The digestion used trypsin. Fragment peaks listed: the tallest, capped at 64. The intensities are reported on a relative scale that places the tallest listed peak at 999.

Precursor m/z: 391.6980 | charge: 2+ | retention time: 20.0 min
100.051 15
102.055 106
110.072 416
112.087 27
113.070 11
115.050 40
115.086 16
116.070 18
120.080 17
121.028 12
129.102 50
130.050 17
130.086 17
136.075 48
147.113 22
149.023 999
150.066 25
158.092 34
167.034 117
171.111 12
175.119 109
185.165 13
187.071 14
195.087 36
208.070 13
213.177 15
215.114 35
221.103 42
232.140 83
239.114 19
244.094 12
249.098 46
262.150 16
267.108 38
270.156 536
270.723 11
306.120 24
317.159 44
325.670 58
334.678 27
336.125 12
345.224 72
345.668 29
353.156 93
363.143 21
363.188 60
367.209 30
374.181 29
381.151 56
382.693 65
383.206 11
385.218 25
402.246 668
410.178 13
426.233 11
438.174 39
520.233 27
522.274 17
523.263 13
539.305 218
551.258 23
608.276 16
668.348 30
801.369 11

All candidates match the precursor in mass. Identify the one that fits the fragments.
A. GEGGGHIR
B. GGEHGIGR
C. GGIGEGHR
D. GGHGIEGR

Which one? B, GGEHGIGR.

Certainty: 0.99
Ions assigned: Imm-E 102.055 | Imm-H 110.072 | Imm-R-NH3 112.087 | b2 115.050 | y1-NH3 158.092 | internal GI 171.111 | y1 175.119 | internal GE 187.071 | internal HG 195.087 | y2-NH3 215.114 | y2 232.140 | internal EH-CO 239.114 | b3 244.094 | internal EH-H2O 249.098 | internal EH 267.108 | y5 2+ 270.156 | y6-H2O 2+ 325.670 | y6 2+ 334.678 | y3 345.224 | a4 353.156 | b4-H2O 363.143 | y7 2+ 363.188 | b4 381.151 | p-H2O 2+ 382.693 | y4-NH3 385.218 | y4 402.246 | a5 410.178 | b5 438.174 | y5-NH3 522.274 | a6 523.263 | y5 539.305 | b6 551.258 | b7 608.276 | y6 668.348